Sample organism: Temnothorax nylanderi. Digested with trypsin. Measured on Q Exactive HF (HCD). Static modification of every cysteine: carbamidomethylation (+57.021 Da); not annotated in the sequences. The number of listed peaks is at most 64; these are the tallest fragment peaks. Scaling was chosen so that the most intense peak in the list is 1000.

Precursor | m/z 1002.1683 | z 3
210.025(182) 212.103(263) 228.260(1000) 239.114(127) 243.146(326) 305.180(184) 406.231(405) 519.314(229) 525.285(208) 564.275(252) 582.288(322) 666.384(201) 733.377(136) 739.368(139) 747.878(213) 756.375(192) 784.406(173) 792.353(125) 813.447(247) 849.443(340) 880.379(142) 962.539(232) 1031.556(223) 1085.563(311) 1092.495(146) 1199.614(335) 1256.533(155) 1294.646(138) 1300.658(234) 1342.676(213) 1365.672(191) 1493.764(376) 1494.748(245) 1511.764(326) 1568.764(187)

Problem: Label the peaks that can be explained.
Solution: int(PN) at 212.103 | int(TH) at 239.114 | y3 at 305.180 | y4 at 406.231 | y5 at 519.314 | b10(2+) at 525.285 | b5-H2O at 564.275 | b5 at 582.288 | y6 at 666.384 | y14-NH3(2+) at 747.878 | y14(2+) at 756.375 | y7 at 813.447 | b8 at 849.443 | b9 at 962.539 | b10-H2O at 1031.556 | y10 at 1085.563 | y11 at 1199.614 | y12 at 1300.658 | b13 at 1365.672 | b15 at 1493.764 | y14-NH3 at 1494.748 | y14 at 1511.764 | y15 at 1568.764

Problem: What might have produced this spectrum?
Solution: LTHTEPGILSMANAGPNTNGSQFFITSAK - 0.99

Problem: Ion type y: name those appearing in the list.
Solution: y3, y4, y5, y6, y7, y10, y11, y12, y14 and y15.